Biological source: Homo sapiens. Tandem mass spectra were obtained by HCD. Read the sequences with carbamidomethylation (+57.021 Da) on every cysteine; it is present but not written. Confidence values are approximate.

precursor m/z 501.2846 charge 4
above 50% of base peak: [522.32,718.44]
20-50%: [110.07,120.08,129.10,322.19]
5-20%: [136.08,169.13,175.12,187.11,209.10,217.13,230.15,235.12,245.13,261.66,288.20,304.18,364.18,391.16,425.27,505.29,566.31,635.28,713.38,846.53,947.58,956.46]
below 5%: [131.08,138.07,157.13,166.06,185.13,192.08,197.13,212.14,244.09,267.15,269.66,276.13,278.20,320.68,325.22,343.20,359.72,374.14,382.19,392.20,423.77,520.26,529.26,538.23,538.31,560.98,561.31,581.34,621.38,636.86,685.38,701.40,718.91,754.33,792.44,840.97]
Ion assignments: {"175.12": "y1 +R", "288.20": "y2 +L", "425.27": "y3 +H", "522.32": "y4 +P", "261.66": "y4++", "621.38": "y5 +V", "718.44": "y6 +P", "359.72": "y6++", "846.53": "y7 +K", "423.77": "y7++", "947.58": "y8 +T", "581.34": "y10++ +DV", "718.91": "y12++ +FQ", "792.44": "y13++ +F", "840.97": "y14++ +P", "560.98": "y14+++", "185.13": "b2 +LA", "322.19": "b3 +H", "566.31": "b5 +PF", "713.38": "b6 +F", "956.46": "b8 +QD", "505.29": "y4-NH3", "636.86": "y11-NH3++", "304.18": "b3-H2O", "157.13": "a2", "538.31": "a5", "685.38": "a6", "169.13": "internal PV-CO", "197.13": "internal PV", "209.10": "internal AH", "212.14": "internal TK-H2O", "217.13": "internal PF-CO", "230.15": "internal TK", "235.12": "internal HP", "244.09": "internal QD", "245.13": "internal PF", "276.13": "internal FQ", "325.22": "internal KPV", "382.19": "internal HPF", "391.16": "internal FQD", "392.20": "internal PFF", "520.26": "internal PFFQ", "529.26": "internal HPFF", "538.23": "internal FFQD", "635.28": "internal PFFQD", "110.07": "imm(H)", "120.08": "imm(F)", "561.31": "y14+++ isotope"}
Likeliest peptide: LAHPFFQDVTKPVPHLR
Conf.: high, 90%
Runners-up: n/a
Modified residues: none
Mass error: +7.2 ppm
Intensity explained: 84%
Bond coverage: 15 of 16
Protein match: Cyclin-dependent kinase 2 (CDK2, P24941)
Protein's organism: Homo sapiens
Observed mass: 2001.109 Da